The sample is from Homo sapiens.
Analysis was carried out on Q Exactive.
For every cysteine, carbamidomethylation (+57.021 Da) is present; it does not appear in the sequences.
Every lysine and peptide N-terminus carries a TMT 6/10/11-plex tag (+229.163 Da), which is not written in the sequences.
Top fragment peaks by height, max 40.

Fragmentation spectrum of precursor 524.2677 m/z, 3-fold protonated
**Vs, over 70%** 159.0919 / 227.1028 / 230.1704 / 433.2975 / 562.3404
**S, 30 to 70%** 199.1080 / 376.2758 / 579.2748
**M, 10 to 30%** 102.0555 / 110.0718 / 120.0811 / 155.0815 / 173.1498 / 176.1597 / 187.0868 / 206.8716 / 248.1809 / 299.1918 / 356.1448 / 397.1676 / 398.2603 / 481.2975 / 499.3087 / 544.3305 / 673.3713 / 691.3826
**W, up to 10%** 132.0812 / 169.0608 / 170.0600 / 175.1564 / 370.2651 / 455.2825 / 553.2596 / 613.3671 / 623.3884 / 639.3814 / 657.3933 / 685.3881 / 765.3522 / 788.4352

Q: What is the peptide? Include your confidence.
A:
* S(ph)VTWPEEGK (almost certain)

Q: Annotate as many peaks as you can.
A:
433.2975 y2
230.1704 cleaved tag
562.3404 y3
159.0919 immonium W
227.1028 int. PE
199.1080 int. PE-CO
579.2748 b3-H2O
376.2758 y1
398.2603 b2-H3PO4
691.3826 y4
544.3305 y3-H2O
673.3713 y4-H2O
499.3087 b3-H3PO4
356.1448 int. PEE
102.0555 immonium E
397.1676 b1
788.4352 y5
765.3522 b4-H2O
685.3881 b4-H3PO4

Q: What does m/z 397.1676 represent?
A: mz=397.1676; ion=b1; description=the first residue (S), charge 1+

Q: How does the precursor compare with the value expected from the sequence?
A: Expected m/z 524.2688; deviation -2.1 ppm.